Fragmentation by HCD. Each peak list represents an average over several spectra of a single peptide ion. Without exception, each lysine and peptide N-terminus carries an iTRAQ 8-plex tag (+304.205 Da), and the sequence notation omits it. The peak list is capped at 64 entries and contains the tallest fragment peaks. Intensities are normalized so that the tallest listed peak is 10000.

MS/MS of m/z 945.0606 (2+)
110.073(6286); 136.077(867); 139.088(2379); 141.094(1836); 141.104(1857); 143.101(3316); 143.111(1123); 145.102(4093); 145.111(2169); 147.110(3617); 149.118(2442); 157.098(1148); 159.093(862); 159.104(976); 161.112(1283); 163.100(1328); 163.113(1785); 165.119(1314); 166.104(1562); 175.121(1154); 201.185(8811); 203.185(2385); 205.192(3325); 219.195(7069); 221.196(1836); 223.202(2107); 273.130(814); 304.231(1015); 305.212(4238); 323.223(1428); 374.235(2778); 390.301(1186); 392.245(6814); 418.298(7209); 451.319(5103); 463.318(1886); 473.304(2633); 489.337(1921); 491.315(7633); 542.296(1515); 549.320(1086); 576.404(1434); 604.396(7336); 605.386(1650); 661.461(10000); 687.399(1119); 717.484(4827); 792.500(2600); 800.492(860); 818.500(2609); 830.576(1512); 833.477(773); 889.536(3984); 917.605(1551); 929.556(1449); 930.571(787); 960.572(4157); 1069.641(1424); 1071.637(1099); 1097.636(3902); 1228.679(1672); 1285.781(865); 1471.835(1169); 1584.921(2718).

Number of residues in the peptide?
Peptide length = 12 residues.

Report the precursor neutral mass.
1888.107 Da. Working: subtract the proton mass 1.00728 from the m/z, then multiply by 2.

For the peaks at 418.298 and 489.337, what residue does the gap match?
The interval measures 71.039 and matches alanine (A), residue mass 71.037.

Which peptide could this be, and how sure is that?
- LADTIAAHMPLK 0.99

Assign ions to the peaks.
661.461 (y3); 418.298 (b1); 110.073 (imm H); 451.319 (y1); 305.212 (intact tag); 960.572 (b7); 889.536 (b6); 1097.636 (b8); 818.500 (b5); 792.500 (y4); 489.337 (b2); 1228.679 (b9); 929.556 (y5); 1069.641 (a8); 390.301 (a1); 1471.835 (y11); 687.399 (b4-H2O); 1071.637 (y7); 549.320 (b8^2); 1285.781 (y9); 800.492 (b5-H2O); 930.571 (y5 iso1)

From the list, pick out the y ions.
y1, y3, y4, y5, y7, y9 and y11.